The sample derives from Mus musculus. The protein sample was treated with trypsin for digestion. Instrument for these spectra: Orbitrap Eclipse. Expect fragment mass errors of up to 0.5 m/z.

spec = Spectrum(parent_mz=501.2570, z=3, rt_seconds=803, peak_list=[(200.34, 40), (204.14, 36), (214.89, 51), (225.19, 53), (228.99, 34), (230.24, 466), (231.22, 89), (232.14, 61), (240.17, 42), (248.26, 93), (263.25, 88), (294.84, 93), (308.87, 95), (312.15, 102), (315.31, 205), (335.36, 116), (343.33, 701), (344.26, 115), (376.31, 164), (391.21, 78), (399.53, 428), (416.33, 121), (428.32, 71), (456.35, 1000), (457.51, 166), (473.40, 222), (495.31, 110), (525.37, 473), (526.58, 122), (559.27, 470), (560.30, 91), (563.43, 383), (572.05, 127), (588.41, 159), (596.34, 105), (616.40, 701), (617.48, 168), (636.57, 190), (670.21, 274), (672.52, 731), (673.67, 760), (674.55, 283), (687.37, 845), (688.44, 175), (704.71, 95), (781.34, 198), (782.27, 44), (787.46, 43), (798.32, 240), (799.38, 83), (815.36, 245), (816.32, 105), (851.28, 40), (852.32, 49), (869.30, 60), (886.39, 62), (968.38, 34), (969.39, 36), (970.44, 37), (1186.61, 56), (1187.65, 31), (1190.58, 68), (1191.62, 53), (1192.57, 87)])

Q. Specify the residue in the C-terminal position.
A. R (arginine).

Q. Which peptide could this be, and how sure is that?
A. [TMT6plex]-IIC[Carbamidomethyl]AQQC[Carbamidomethyl]SHR (firm, 99%)

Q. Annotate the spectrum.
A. 312.15 = y2, 200.34 = y3(2+), 559.27 = y4, 687.37 = y5, 230.24 = y5(3+), 815.36 = y6, 886.39 = y7, 343.33 = b1, 456.35 = b2, 616.40 = b3, 308.87 = b3(2+), 1190.58 = b8, 798.32 = y6-17, 315.31 = a1, 428.32 = a2, 588.41 = a3, 495.31 = p-18(3+), 457.51 = b2+i, 560.30 = y4+i, 617.48 = b3+i, 688.44 = y5+i, 799.38 = y6-17+i, 816.32 = y6+i, 1191.62 = b8+i

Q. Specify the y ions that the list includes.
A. y2, y3, y4, y5, y6 and y7.